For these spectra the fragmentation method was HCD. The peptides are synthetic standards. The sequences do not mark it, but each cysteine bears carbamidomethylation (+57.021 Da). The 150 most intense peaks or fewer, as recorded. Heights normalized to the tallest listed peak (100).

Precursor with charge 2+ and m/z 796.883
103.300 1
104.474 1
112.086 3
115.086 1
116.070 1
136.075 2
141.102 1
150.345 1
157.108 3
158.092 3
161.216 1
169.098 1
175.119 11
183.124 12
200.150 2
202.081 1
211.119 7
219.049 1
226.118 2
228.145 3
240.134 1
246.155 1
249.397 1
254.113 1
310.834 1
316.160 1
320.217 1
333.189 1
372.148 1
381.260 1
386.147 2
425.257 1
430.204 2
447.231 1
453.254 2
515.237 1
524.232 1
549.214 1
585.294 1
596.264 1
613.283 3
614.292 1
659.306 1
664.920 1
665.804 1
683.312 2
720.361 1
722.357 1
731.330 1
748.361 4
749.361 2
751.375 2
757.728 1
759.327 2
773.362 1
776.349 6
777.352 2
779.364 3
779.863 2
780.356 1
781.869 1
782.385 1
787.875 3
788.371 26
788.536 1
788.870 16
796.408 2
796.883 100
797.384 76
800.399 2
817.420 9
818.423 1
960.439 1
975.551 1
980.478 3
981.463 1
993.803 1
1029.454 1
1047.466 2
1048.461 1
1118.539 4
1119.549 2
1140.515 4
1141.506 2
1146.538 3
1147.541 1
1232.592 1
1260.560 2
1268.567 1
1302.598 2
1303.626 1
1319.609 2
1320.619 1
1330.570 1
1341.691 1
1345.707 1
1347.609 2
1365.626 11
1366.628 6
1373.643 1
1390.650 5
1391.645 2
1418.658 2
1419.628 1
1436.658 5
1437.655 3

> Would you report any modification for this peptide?
No, nothing to report.

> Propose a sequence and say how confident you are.
RAPQCYPSSVNSAR (confident, 99%)

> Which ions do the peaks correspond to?
immonium R-NH3	112.086
immonium Y	136.075
internal AP-CO	141.102
y1-H2O	157.108
y1-NH3	158.092
internal AP	169.098
y1	175.119
a2	200.150
internal NS	202.081
b2-NH3	211.119
internal PQ	226.118
b2	228.145
y2	246.155
y3-NH3	316.160
y3	333.189
internal PQC	386.147
y4-NH3	430.204
y4	447.231
b4	453.254
b9-H2O++	515.237
b9++	524.232
internal PQCY	549.214
a5	585.294
b5-NH3	596.264
b5	613.283
b12-NH3++	665.804
y12++	683.312
y7	720.361
b6-NH3	759.327
b6	776.349
b6 M+1	777.352
parent-H2O++	787.875
parent-NH3++	788.371
parent-NH3++ M+1	788.870
parent++	796.883
parent++ M+1	797.384
y8-NH3	800.399
y8	817.420
y8 M+1	818.423
b8	960.439
y9	980.478
b9-H2O	1029.454
b9	1047.466
b9 M+1	1048.461
a10	1118.539
a10 M+1	1119.549
y10	1140.515
b10	1146.538
b10 M+1	1147.541
b11	1260.560
y11	1268.567
a12	1319.609
a12 M+1	1320.619
b12-NH3	1330.570
b12	1347.609
y12	1365.626
y12 M+1	1366.628
a13	1390.650
a13 M+1	1391.645
b13	1418.658
y13-NH3	1419.628
y13	1436.658
y13 M+1	1437.655

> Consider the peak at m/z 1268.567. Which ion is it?
The ion y11 accounts for m/z 1268.567: the last 11 residues (QCYPSSVNSAR), charge 1+.

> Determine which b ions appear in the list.
b2, b4, b5, b6, b8, b9, b10, b11, b12 and b13.

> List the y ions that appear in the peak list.
y1, y2, y3, y4, y7, y8, y9, y10, y11, y12 and y13.